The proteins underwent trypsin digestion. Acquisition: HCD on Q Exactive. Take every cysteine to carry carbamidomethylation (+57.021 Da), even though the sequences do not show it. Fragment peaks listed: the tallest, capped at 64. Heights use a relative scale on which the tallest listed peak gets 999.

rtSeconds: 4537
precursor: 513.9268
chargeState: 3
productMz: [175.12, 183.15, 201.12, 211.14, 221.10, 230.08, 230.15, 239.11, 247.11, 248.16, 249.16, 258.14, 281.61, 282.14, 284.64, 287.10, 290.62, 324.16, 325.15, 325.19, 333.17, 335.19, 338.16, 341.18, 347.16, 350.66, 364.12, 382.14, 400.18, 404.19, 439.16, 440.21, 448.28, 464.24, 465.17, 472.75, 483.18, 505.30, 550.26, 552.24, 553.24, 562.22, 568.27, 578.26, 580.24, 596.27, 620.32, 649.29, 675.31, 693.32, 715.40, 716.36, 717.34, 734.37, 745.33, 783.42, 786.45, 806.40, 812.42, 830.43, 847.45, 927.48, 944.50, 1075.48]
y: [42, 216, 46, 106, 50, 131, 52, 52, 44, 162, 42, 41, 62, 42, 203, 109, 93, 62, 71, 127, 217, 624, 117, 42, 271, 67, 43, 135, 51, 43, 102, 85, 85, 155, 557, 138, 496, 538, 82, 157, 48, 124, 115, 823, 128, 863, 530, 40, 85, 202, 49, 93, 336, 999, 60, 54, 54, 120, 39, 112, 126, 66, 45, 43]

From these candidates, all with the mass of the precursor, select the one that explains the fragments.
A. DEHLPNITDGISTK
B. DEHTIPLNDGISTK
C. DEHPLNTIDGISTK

Option B. Looking at matched b and y ions, we get 6 for A, 15 for B and 7 for C.

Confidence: 99%
Annotated peaks: y2 at 248.16, y3 at 335.19, y4 at 448.28, y5 at 505.30, y6 at 620.32, y7 at 734.37, y8 at 847.45, y9 at 944.50, y9++ at 472.75, b3 at 382.14, b4 at 483.18, b5 at 596.27, b6 at 693.32, b6++ at 347.16, b7 at 806.40, y2-H2O at 230.15, y7-H2O at 716.36, y7-NH3 at 717.34, y8-NH3 at 830.43, y9-NH3 at 927.48, y9-NH3++ at 464.24, b3-H2O at 364.12, b4-H2O at 465.17, b5-H2O at 578.26, b6-H2O at 675.31, b6-H2O++ at 338.16, b10-NH3 at 1075.48, a5 at 568.27, internal-IP-CO at 183.15, internal-IS at 201.12, internal-IP at 211.14, internal-HT-H2O at 221.10, internal-ND at 230.08, internal-HT at 239.11, internal-GIS at 258.14, internal-NDG at 287.10, internal-PLN at 325.19, internal-LNDG at 400.18, internal-PLND at 440.21